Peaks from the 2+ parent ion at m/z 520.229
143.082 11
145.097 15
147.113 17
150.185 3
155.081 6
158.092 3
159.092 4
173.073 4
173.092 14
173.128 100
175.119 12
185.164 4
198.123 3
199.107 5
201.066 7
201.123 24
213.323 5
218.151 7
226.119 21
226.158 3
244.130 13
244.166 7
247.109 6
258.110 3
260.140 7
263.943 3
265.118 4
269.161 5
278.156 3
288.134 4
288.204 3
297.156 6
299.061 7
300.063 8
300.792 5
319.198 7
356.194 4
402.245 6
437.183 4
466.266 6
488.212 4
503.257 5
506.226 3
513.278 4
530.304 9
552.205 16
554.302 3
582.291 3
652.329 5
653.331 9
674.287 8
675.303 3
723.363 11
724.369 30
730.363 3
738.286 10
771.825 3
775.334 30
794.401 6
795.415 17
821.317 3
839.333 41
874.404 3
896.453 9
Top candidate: TVTWDRDM[Oxidation] (very high)
Formula: C43H66N12O16S
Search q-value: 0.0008
From protein: Beta-2-microglobulin (B2m, P07151)
Neutral mass: 1038.443 Da
Residues the ladder does not order: T1-V2, R6-D7
Identified fragments:
159.092 → imm W
173.128 → a2
201.123 → b2
437.183 → y3
488.212 → y4-64
552.205 → y4
674.287 → y5-64
738.286 → y5
775.334 → y6-64
821.317 → y6-18
839.333 → y6
874.404 → b7
Likely co-fragmented peptide: AATAAADFTAK, 2+, precursor 519.27. Ions: b2 143.082, y1 147.113, y2 218.151, b3 244.130, y3 319.198, y4 466.266, y6 652.329, y7 723.363, y8 794.401

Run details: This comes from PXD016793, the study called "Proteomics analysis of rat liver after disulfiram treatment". In terms of species, the sample is from Rattus norvegicus. Conditions of this sample: strain: Sprague-Dawley; material: liver; treatment: none (standard diet alone); dose: 0 mg/kg body weight; medium: standard diet; time: 12 weeks. The protease used was trypsin. Instrument and fragmentation method: Q Exactive, HCD.